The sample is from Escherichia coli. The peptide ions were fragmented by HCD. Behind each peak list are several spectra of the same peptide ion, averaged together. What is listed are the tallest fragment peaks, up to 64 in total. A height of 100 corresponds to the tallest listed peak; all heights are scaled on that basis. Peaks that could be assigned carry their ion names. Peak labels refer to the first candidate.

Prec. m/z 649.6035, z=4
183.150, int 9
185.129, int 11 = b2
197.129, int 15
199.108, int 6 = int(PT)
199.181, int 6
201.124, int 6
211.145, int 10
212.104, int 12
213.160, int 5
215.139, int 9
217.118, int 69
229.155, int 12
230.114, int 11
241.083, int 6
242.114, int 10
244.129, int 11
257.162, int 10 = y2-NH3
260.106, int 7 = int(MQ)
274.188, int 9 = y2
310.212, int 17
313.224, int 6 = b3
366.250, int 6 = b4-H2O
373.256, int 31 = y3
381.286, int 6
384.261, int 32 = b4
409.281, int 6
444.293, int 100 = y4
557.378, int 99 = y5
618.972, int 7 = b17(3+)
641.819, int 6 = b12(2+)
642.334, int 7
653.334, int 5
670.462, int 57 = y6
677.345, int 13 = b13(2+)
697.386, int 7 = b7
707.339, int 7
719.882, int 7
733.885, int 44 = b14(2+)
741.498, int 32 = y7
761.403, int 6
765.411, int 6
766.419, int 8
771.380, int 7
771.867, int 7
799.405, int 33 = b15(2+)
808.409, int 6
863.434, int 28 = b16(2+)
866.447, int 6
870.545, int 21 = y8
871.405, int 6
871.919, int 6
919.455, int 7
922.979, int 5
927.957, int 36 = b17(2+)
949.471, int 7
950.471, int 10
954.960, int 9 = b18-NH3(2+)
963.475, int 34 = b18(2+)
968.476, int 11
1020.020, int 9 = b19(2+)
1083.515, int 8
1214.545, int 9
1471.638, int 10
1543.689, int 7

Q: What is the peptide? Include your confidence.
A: LAKAPTDGEQDRALMQEALLAVVR
Confidence: 0.99
Not ruled out: none in contention

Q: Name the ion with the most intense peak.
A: What appears at m/z 444.293 is y4, namely the last 4 residues (AVVR), charge 1+.